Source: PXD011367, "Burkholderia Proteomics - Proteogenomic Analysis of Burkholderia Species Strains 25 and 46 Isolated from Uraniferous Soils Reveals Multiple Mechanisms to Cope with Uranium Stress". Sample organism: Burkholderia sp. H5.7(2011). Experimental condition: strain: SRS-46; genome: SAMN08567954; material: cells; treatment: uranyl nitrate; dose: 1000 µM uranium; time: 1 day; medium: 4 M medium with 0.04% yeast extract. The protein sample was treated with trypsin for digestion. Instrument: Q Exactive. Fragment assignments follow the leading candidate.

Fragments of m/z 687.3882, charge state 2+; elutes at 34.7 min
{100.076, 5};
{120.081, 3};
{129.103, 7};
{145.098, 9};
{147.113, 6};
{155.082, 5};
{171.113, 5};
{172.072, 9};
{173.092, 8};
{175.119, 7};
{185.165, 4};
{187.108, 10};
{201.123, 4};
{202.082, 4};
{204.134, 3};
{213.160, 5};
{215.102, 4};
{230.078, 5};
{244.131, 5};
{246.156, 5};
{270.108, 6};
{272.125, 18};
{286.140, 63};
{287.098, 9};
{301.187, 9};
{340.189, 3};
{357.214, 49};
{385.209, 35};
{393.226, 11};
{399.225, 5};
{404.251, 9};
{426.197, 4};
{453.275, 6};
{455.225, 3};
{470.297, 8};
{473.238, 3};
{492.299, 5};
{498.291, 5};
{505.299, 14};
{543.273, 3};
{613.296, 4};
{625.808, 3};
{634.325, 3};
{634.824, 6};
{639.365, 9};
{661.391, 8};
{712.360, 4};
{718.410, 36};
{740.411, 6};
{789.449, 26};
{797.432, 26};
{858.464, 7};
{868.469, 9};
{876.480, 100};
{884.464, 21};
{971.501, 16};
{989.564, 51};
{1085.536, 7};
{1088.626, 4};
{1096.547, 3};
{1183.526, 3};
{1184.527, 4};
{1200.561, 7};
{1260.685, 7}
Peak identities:
  129.103 y(1)-H2O
  147.113 y(1)
  171.113 b(2)
  185.165 internal-VI-CO
  187.108 internal-DV-CO
  201.123 internal-IS
  213.160 internal-VI
  215.102 internal-DV
  272.125 internal-GDV
  286.140 b(3)
  357.214 a(4)
  385.209 b(4)
  404.251 y(4)
  470.297 a(5)
  498.291 b(5)
  505.299 y(5)
  661.391 y(7)
  718.410 y(8)
  789.449 y(9)
  858.464 y(10)-H2O
  876.480 y(10)
  989.564 y(11)
  1088.626 y(12)
  1260.685 y(14)
What it could be:
1) IGDVISAGGVTGTVK: 99%
Calculated mass: 1372.7562 Da | Explained intensity: 65% | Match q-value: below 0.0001 | Precursor neutral mass: 1372.762 Da | Residues the ladder does not order: G9-V10, G12-V14